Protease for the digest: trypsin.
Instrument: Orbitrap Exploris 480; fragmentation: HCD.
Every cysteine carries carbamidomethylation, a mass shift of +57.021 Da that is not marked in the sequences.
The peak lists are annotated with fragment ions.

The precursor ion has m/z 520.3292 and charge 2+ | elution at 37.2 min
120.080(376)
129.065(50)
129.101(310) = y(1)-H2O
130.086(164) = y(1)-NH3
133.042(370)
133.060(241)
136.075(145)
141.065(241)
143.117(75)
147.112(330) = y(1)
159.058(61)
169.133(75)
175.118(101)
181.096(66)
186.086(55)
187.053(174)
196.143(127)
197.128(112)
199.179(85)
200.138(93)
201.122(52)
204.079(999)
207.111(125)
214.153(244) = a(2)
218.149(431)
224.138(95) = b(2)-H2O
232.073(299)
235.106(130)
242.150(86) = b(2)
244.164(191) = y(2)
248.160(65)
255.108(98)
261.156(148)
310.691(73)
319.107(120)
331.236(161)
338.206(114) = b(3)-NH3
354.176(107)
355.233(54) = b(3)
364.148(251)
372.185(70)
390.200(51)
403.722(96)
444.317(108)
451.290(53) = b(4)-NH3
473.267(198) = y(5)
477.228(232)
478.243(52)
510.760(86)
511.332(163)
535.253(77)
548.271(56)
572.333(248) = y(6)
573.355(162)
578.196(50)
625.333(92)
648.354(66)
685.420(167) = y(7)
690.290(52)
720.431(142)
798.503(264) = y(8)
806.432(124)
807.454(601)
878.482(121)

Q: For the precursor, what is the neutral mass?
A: It comes to 1038.644 Da, via (m/z − 1.00728) × 2.

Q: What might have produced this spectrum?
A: QILLVAASPK (99%)

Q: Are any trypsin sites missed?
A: There are none.

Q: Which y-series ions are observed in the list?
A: y1, y2, y5, y6, y7 and y8.

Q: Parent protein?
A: CABIT domain-containing protein (C35E7.6, O61770), residues 114 to 123.

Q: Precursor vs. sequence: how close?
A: Since the calculated m/z is 520.3291, the error works out to +0.1 ppm.